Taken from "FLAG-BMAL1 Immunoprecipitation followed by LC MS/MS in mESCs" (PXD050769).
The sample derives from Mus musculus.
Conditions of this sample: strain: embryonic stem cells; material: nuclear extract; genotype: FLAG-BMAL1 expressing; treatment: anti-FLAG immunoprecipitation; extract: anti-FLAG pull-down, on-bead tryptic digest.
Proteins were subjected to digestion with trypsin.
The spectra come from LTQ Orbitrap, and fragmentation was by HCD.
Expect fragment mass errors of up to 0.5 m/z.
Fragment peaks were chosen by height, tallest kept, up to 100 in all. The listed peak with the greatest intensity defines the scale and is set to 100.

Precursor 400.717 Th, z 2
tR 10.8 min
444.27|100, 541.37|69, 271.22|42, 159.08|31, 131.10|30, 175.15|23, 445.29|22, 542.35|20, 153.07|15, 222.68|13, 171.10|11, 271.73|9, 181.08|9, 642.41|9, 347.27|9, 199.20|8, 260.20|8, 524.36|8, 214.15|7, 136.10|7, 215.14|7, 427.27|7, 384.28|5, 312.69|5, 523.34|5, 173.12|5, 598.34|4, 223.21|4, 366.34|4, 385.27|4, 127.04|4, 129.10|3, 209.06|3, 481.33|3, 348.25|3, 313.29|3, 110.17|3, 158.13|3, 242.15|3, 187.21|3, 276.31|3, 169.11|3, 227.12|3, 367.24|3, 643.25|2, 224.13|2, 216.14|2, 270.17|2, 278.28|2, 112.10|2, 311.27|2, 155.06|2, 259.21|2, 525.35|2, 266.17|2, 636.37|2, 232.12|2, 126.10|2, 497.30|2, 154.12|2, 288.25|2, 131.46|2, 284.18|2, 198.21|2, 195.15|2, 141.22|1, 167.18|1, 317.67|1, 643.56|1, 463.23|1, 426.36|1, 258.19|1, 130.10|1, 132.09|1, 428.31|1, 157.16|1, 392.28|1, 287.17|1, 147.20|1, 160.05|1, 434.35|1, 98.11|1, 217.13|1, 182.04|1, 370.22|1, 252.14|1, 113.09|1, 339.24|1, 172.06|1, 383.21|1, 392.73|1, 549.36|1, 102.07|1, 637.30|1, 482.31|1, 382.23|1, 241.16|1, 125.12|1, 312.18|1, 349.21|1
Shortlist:
1) SATPPATR (confidence 0.99)
Chemical formula: C33H57N11O12; Monoisotopic mass: 799.4188 Da; Intensity explained: 66%; Bonds covered: 6 of 7; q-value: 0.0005; Precursor neutral mass: 799.419 Da; Residues whose order the peaks leave open: S1-A2
Fragment assignments: 131.10 a2 | 158.13 y1-NH3 | 159.08 b2 | 175.15 y1 | 222.68 y4++ | 242.15 b3-H2O | 259.21 y2-NH3 | 260.20 b3 | 271.22 y5++ | 276.31 y2 | 347.27 y3 | 427.27 y4-NH3 | 428.31 y4-NH3 M+1 | 444.27 y4 | 445.29 y4 M+1 | 523.34 y5-H2O | 524.36 y5-NH3 | 525.35 b6 | 541.37 y5 | 542.35 y5 M+1 | 598.34 a7 | 642.41 y6 | 643.25 y6 M+1